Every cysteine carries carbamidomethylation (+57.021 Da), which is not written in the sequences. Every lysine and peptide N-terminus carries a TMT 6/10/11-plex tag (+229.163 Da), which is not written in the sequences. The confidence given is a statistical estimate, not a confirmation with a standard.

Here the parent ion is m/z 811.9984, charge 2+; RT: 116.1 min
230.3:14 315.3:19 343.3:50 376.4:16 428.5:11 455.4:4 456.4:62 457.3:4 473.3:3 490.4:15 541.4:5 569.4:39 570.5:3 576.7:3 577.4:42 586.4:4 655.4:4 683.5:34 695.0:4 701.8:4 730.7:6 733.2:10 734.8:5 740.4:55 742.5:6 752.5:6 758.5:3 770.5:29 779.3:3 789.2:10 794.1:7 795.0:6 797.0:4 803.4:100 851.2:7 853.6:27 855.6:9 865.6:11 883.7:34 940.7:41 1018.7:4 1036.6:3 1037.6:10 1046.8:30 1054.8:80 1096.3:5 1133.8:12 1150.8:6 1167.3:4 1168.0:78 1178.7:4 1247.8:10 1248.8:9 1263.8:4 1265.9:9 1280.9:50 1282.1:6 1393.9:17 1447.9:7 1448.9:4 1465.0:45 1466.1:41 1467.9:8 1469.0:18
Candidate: LIINSLYSNK
Confidence: 0.99
Mods: only the fixed ones | Precursor error: +0.8 ppm | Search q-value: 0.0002 | Source protein: Endoplasmin (PAPYR_2601, A0ABQ8UPP2) | Location: 40-49 | Taxon: Paratrimastix pyriformis | Neutral mass: 1621.982 Da | Residues the ladder does not order: none
Annotation: 376.4 [y1]; 490.4 [y2]; 577.4 [y3]; 740.4 [y4]; 853.6 [y5]; 940.7 [y6]; 1054.8 [y7]; 1168.0 [y8]; 1280.9 [y9]; 343.3 [b1]; 456.4 [b2]; 569.4 [b3]; 683.5 [b4]; 770.5 [b5]; 883.7 [b6]; 1046.8 [b7]; 1133.8 [b8]; 1247.8 [b9]; 473.3 [y2-NH3]; 1036.6 [y7-H2O]; 1037.6 [y7-NH3]; 1150.8 [y8-NH3]; 1263.8 [y9-NH3]; 752.5 [b5-H2O]; 865.6 [b6-H2O]; 315.3 [a1]; 428.5 [a2]; 541.4 [a3]; 855.6 [a6]; 1018.7 [a7]; 803.4 [precursor-H2O^2+]; 457.3 [b2 13C]; 570.5 [b3 13C]; 1248.8 [b9 13C]; 1282.1 [y9 13C]

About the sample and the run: Sample: Paratrimastix pyriformis. The sample: material: cells; tmt channels: differential centrifugation subcellular fractions (LOPIT). Digested with trypsin. MS2 spectra: CID, acquired on Orbitrap Fusion. Fragment masses are of low resolution, good to about 0.5 m/z.